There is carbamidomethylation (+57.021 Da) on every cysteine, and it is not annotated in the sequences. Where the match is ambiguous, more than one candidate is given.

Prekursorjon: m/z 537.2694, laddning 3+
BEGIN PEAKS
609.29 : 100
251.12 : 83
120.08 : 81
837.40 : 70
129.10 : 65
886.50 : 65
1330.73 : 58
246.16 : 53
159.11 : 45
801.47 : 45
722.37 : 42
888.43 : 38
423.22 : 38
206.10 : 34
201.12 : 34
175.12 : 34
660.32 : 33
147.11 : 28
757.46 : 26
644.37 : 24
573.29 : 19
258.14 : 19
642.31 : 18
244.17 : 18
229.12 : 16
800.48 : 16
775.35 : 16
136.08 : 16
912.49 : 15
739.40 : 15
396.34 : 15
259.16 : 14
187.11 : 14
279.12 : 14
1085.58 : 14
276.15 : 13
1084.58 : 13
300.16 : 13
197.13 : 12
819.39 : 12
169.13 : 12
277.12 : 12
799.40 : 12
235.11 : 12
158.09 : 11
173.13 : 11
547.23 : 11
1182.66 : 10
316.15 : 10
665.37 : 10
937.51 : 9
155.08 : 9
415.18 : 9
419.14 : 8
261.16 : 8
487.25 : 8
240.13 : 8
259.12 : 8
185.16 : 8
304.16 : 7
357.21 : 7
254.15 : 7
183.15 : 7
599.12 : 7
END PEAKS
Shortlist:
1. IKDTDSLDLADFEK: 0.99
Modifications: none; Elemental formula: C70H112N16O27; Calculated monoisotopic mass: 1608.7883 Da; Backbone bonds with an ion: 8 of 13; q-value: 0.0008
Ions assigned:
| m/z | ion |
|---|---|
| 120.08 | immonium F |
| 129.10 | y(1)-H2O |
| 147.11 | y(1) |
| 258.14 | y(2)-H2O |
| 276.15 | y(2) |
| 300.16 | int(DLA) |
| 316.15 | int(DSL) |
| 357.21 | b(3) |
| 415.18 | int(DLAD) |
| 419.14 | int(DTDS) |
| 423.22 | y(3) |
| 609.29 | y(5) |
| 642.31 | b(6)-H2O |
| 660.32 | b(6) |
| 722.37 | y(6) |
| 819.39 | y(7)-H2O |
| 837.40 | y(7) |
| 888.43 | b(8) |

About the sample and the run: This sample is of Schistosoma mansoni origin. Experimental condition: material: esophageal fragment; time: adult, 45 days after mouse infection. Proteolysis was carried out with trypsin.